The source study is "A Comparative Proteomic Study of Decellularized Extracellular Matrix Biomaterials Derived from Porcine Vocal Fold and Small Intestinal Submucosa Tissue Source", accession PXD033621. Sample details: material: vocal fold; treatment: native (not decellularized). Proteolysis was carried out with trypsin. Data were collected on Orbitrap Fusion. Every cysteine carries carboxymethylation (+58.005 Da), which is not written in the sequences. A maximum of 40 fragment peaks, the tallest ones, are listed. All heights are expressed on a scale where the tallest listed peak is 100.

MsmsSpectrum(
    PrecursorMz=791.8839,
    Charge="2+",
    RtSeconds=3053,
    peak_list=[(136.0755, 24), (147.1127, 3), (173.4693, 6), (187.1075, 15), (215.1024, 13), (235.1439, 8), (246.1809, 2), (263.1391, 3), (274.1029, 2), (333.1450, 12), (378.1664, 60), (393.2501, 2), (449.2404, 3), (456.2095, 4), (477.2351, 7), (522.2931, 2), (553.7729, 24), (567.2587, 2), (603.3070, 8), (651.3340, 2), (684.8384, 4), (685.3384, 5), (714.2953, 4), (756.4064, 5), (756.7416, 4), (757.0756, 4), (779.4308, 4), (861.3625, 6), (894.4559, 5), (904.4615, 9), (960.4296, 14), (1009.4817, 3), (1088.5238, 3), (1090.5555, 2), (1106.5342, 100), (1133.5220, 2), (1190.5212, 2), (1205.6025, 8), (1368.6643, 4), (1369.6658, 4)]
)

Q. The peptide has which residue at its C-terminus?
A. K, that is, lysine.

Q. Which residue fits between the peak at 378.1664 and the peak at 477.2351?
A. Gap of 99.0687 observed, consistent with residue mass 99.0684 for valine (V).

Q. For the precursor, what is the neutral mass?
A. From (m/z − 1.00728) × 2 we get 1581.753 Da.

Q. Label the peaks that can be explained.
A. 1106.5342 is y(9), 378.1664 is b(3), 136.0755 is Imm-Y, 553.7729 is y(9) 2+, 187.1075 is a(2), 215.1024 is b(2), 1205.6025 is y(10), 235.1439 is int(VY-CO), 603.3070 is y(10) 2+, 477.2351 is b(4), 685.3384 is y(11) 2+ 13C, 894.4559 is y(7), 1369.6658 is y(11) 13C, 1368.6643 is y(11), 779.4308 is y(6), 684.8384 is y(11) 2+, 714.2953 is int(PDDKEE), 456.2095 is int(PDDK), 263.1391 is int(VY), 1009.4817 is y(8), 1088.5238 is y(9)-H2O, 147.1127 is y(1), 449.2404 is a(4), 522.2931 is y(4), 651.3340 is y(5), 1190.5212 is b(10), 393.2501 is y(3), 246.1809 is y(2)

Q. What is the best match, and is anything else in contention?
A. DVYVPDDKEEFVK
Match confidence: very strong

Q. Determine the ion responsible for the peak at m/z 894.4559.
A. What appears at m/z 894.4559 is y(7), namely the last 7 residues (DKEEFVK), charge 1+.